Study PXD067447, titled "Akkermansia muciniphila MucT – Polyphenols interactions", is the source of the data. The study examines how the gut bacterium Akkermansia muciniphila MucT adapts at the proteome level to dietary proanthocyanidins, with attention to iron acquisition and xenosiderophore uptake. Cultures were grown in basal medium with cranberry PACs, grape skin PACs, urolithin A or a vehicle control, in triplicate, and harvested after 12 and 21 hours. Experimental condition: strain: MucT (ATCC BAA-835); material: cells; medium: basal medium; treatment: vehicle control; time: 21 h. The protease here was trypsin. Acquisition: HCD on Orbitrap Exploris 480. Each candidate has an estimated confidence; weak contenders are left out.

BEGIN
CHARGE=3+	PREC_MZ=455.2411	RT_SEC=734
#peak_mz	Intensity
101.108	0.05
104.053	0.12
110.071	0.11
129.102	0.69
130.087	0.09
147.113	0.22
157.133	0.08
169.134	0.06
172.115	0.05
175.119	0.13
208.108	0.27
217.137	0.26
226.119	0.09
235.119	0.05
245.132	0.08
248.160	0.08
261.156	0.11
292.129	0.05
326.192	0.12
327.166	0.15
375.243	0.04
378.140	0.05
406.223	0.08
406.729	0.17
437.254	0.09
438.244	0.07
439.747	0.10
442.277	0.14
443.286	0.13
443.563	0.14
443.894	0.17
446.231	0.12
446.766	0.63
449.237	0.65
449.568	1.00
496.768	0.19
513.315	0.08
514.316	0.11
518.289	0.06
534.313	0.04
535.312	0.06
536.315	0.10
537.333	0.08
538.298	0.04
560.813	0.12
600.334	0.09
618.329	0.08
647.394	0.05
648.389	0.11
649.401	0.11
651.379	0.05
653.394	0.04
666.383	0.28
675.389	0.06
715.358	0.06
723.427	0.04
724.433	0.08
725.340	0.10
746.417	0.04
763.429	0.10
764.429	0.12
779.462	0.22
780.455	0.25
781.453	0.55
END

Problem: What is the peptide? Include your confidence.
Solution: QDKNGREFTLR (0.99)

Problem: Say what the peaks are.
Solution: [(101.108, "imm. K"), (175.119, "y1"), (439.747, "y7++"), (449.237, "parent-H2O+++"), (449.568, "parent-NH3+++"), (496.768, "y8++"), (536.315, "y4"), (560.813, "y9++"), (618.329, "y10++")]

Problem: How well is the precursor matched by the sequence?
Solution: The calculated m/z is 455.2407, so the error is +0.8 ppm.

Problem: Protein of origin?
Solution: Glycosyl hydrolase family 98 putative carbohydrate-binding module domain-containing protein (Amuc_0026, B2UL84), residues 364 to 374.

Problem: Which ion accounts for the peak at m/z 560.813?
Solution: m/z 560.813 is assigned as y9++, that is, the last 9 residues (KNGREFTLR), charge 2+.